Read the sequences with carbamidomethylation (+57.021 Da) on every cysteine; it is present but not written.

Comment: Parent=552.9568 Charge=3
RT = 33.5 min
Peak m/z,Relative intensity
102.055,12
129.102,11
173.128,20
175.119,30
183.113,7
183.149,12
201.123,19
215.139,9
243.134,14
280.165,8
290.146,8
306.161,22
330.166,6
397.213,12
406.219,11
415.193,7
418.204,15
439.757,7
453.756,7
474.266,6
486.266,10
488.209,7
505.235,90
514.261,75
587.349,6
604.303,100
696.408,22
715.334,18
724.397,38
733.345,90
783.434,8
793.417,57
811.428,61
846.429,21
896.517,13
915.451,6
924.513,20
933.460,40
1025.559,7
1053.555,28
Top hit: EREVPISLEVSQDR, 99%
Precursor mass error: +0.4 ppm
Bond coverage: 11 of 13
Protein match: Synemin (SYNM, O15061)
Position in protein: 574-587
Protein's organism: Homo sapiens
Fragment annotation:
- 102.055: a1
- 173.128: internal-IS-CO
- 175.119: y1
- 183.113: internal-IS-H2O
- 201.123: internal-IS
- 215.139: internal-LE-CO
- 243.134: internal-LE
- 290.146: y2
- 306.161: b5 2+
- 330.166: internal-SLE
- 397.213: b7-H2O 2+
- 406.219: b7 2+
- 415.193: b3
- 418.204: y3
- 453.756: b8-H2O 2+
- 486.266: a4
- 488.209: y4-NH3
- 505.235: y4
- 514.261: b4
- 604.303: y5
- 715.334: y6-H2O
- 724.397: b6
- 733.345: y6
- 783.434: a7
- 793.417: b7-H2O
- 811.428: b7
- 846.429: y7
- 896.517: a8
- 915.451: y8-H2O
- 924.513: b8
- 933.460: y8
- 1025.559: a9
- 1053.555: b9

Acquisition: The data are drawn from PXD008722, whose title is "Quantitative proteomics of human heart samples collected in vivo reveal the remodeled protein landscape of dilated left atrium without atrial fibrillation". This sample is of Homo sapiens origin. Sample details: material: right atrium biopsy; clinical group: mitral valve regurgitation; fraction: 10. Proteins were proteolysed with trypsin. The fragmentation method was HCD, and the measurements were made on Q Exactive.